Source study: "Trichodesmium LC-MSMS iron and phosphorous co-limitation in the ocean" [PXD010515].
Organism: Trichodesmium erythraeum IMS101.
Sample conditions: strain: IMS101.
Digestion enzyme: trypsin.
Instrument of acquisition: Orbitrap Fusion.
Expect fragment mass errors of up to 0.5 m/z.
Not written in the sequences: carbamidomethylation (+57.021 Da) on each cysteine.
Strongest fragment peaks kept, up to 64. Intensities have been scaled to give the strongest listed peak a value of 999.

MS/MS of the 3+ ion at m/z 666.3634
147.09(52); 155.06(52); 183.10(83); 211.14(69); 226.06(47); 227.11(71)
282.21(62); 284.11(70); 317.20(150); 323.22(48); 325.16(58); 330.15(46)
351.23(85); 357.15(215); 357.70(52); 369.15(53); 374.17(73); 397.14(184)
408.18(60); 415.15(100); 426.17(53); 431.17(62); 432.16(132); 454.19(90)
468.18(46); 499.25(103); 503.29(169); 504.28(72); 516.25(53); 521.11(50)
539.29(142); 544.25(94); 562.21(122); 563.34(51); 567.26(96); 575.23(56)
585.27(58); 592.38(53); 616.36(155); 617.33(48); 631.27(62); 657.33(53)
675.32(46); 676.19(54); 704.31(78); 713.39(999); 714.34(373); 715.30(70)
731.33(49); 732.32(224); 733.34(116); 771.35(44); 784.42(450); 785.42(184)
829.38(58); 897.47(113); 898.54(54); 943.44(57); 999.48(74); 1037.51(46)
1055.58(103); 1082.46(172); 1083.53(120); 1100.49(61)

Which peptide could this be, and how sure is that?
IGPEFMGPLGTLAPLADGLK
Certainty: secure

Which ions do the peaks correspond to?
147.09: y1 | 317.20: y3 | 432.16: y4 | 503.29: y5 | 616.36: y6 | 713.39: y7 | 357.15: y7^2 | 784.42: y8 | 897.47: y9 | 1055.58: y11 | 397.14: b4 | 544.25: b5 | 675.32: b6 | 732.32: b7 | 829.38: b8 | 999.48: b10 | 1100.49: b11 | 657.33: b6-H2O | 1082.46: b11-H2O | 369.15: a4 | 516.25: a5 | 704.31: a7 | 415.15: y4-NH3 or b8^2 | 504.28: y5 iso1 | 617.33: y6 iso1 | 714.34: y7 iso1 | 733.34: b7 iso1 | 785.42: y8 iso1 | 898.54: y9 iso1 | 1083.53: b11-H2O iso1